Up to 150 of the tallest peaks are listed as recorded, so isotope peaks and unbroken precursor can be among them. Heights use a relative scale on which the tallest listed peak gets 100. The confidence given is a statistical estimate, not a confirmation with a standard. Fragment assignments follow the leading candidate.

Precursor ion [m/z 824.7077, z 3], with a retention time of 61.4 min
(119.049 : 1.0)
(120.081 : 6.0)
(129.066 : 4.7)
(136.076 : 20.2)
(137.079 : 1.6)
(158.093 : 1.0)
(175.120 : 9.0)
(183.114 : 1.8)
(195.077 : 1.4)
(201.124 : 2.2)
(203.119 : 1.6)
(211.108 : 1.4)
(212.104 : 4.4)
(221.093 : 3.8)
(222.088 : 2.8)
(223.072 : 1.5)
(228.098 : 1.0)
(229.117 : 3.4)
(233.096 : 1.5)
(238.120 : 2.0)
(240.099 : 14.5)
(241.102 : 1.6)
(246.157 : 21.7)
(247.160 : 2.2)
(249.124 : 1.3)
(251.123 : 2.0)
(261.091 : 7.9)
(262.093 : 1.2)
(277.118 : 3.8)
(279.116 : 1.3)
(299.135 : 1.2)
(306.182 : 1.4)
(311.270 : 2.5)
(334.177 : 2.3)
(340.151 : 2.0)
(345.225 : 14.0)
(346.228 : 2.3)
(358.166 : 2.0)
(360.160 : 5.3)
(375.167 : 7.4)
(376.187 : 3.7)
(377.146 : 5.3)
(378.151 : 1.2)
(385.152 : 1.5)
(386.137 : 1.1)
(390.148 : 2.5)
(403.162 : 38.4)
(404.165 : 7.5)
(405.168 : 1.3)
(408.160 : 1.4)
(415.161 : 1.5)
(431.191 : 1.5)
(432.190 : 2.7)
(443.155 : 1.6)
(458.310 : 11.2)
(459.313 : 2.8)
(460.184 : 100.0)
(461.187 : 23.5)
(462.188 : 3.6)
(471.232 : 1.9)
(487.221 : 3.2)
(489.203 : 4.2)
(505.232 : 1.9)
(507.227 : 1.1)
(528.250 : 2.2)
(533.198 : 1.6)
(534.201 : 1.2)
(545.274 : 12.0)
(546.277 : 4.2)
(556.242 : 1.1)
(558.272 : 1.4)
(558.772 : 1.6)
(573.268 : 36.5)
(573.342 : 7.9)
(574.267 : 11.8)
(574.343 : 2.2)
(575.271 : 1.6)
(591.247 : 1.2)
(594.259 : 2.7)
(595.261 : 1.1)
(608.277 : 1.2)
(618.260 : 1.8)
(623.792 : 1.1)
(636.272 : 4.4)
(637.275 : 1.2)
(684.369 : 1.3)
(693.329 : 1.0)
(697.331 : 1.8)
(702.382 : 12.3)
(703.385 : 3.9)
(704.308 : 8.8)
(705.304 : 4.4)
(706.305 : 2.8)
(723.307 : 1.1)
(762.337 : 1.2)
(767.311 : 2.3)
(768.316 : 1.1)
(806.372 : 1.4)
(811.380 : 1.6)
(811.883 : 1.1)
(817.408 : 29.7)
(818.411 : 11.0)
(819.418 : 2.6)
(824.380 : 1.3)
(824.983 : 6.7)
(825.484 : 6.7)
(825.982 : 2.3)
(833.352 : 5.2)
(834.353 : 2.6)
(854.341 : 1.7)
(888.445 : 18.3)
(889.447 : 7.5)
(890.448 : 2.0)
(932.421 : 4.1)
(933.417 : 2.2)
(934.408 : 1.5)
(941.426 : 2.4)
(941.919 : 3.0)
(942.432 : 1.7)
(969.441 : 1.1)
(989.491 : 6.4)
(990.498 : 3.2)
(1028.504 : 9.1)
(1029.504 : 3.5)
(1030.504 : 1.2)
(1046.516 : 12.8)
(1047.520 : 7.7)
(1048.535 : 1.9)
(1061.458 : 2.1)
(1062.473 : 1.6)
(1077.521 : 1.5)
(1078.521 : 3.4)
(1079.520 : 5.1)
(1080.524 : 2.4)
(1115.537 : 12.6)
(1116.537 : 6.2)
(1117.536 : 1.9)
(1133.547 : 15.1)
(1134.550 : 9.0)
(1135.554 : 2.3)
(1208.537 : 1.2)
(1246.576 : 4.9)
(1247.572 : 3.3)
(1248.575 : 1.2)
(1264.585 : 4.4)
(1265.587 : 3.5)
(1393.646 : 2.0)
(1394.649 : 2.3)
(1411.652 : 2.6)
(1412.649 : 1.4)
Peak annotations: y1 175.120 | y2 246.157 | y3 345.225 | y4 458.310 | y5 573.342 | y6 702.382 | y7 817.408 | y8 888.445 | y9 989.491 | y10 1046.516 | y11 1133.547 | y12 1264.585 | y13 1411.652 | b2 240.099 | b3 403.162 | b4 460.184 | b5 573.268 | b6 704.308 | b7 833.352 | b8 932.421 | b9 1061.458 | b10 1208.537 | y1-NH3 158.093 | y6-H2O 684.369 | y10-H2O 1028.504 | y11-H2O 1115.537 | y11-H2O++ 558.272 | y12-H2O 1246.576 | y12-H2O++ 623.792 | y13-H2O 1393.646 | y13-H2O++ 697.331 | y14-NH3++ 762.337 | y15-H2O++ 811.380 | y17-H2O++ 941.426 | b2-H2O 222.088 | b2-NH3 223.072 | b3-H2O 385.152 | b3-NH3 386.137 | b4-NH3 443.155 | b5-NH3 556.242 | a2 212.104 | a3 375.167 | a4 432.190 | a5 545.274 | internal EV-CO 201.124 | internal EV-H2O 211.108 | internal YG 221.093 | internal EV 229.117 | internal ME-CO 233.096 | internal EF-CO 249.124 | internal FM-CO 251.123 | internal ME 261.091 | internal EF 277.118 | internal FM 279.116 | internal YGL 334.177 | internal MEV 360.160 | internal VEF 376.187 | internal EFM-H2O 390.148 | internal EFM 408.160 | internal MEVE 489.203 | internal EVEF 505.232 | internal VEFM 507.227 | imm(F) 120.081 | imm(Y) 136.076 | imm(Y) isotope 137.079 | b2 isotope 241.102 | y2 isotope 247.160 | internal ME isotope 262.093 | y3 isotope 346.228 | b3 isotope 404.165 | b3 2nd isotope 405.168 | y4 isotope 459.313 | b4 isotope 461.187 | b4 2nd isotope 462.188 | a5 isotope 546.277 | y11-H2O++ isotope 558.772 | b5 isotope 574.267 | y5 isotope 574.343 | b5 2nd isotope 575.271 | y6 isotope 703.385 | y15-H2O++ isotope 811.883 | y7 isotope 818.411 | y7 2nd isotope 819.418 | b7 isotope 834.353 | y8 isotope 889.447 | y8 2nd isotope 890.448 | b8 isotope 933.417 | y9 isotope 990.498 | y10-H2O isotope 1029.504 | y10-H2O 2nd isotope 1030.504 | y10 isotope 1047.520 | y11-H2O isotope 1116.537 | y11-H2O 2nd isotope 1117.536 | y11 isotope 1134.550 | y11 2nd isotope 1135.554 | y12-H2O isotope 1247.572 | y12-H2O 2nd isotope 1248.575 | y12 isotope 1265.587 | y13-H2O isotope 1394.649 | y13 isotope 1412.649
Sequence: [Gln->pyro-Glu]-QQYGLMEVEFMSGTADEDLVAR 99%
Mods: cyclisation to pyroglutamate on the N-terminus; Calculated monoisotopic mass: 2471.0985 Da; Precursor error: +1.1 ppm; Cleavages seen: 20 of 21; Taxon: Homo sapiens

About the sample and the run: The specimen is from Homo sapiens. Digested with trypsin. Ion dissociation was performed by HCD.